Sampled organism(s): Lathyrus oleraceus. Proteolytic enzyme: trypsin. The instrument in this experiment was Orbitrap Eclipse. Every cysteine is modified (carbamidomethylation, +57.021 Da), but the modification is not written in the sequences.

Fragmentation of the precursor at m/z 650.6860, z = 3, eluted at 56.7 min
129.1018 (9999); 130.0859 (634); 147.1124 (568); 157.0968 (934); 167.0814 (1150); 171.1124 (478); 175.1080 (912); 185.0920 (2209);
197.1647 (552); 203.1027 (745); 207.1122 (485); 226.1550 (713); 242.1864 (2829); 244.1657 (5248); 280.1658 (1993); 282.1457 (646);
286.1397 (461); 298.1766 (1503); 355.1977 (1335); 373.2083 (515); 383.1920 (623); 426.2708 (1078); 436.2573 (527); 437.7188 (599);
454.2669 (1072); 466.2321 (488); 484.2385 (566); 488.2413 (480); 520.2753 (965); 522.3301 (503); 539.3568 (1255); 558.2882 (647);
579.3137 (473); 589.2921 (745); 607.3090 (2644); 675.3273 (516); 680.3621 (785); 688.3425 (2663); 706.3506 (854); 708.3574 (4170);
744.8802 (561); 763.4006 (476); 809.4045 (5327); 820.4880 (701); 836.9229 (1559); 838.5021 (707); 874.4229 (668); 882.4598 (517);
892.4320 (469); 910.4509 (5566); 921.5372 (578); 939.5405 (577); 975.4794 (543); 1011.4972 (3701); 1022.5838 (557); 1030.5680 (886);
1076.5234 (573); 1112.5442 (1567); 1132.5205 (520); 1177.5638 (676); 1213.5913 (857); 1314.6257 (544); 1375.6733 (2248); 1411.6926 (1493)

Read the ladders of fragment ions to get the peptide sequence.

The precursor at m/z 650.6860 with charge 3+ has a neutral mass of 1949.036 Da.

y ladder, starting at 19.018 for water plus a proton, read from the C-terminus:
y1 147.1124: +128.0946 = K
y2 244.1657: +97.0533 = P
y3 373.2083: +129.0426 = E
y4 520.2753: +147.0670 = F
y5 607.3090: +87.0337 = S
y6 708.3574: +101.0484 = T
y7 809.4045: +101.0471 = T
y8 910.4509: +101.0464 = T
y9 1011.4972: +101.0463 = T
y10 1112.5442: +101.0470 = T
y11 1213.5913: +101.0471 = T
y13 1411.6926: +198.1013 = a gap that fits P + T (order open)
From the last y ion up to MH+: 538.35 = residues not identified by this step

b series, read from the N-terminus, beginning at a proton (1.007):
b2 242.1864: +241.1791 = a gap that fits K + L/I (order open)
b4 426.2708: +184.0844 = a gap that fits P + S (order open)
b5 539.3568: +113.0860 = L/I
b 838.5021: +299.1453 = a gap that fits L/I + W (order open)

That gives [gap 241.1791][gap 184.0844]L[gap 198.1013]TTTTTTSFEPK; these steps do not settle the rest. L = Leu or Ile.

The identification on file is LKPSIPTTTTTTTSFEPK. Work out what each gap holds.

Gap 241.1791 -> LK (241.179)
Gap 184.0844 -> PS (184.085)
Gap 198.1013 -> PT (198.100)
Whole peptide: calculated 1949.036 Da, measured 1949.036.

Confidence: almost certain
Annotated peaks:
129.1018 y1-H2O
130.0859 y1-NH3
147.1124 y1
157.0968 int(PS-CO)
167.0814 int(PS-H2O)
175.1080 int(TT-CO)
185.0920 int(PS)
203.1027 int(TT)
226.1550 y2-H2O
242.1864 b2
244.1657 y2
280.1658 int(PSI-H2O)
298.1766 int(PSI)
355.1977 y3-H2O
373.2083 y3
426.2708 b4
520.2753 y4
522.3301 b5-NH3
539.3568 b5
589.2921 y5-H2O
607.3090 y5
706.3506 y13 2+
708.3574 y6
809.4045 y7
820.4880 b8-H2O
838.5021 b8
892.4320 y8-H2O
910.4509 y8
921.5372 b9-H2O
1011.4972 y9
1022.5838 b10-H2O
1112.5442 y10
1213.5913 y11
1411.6926 y13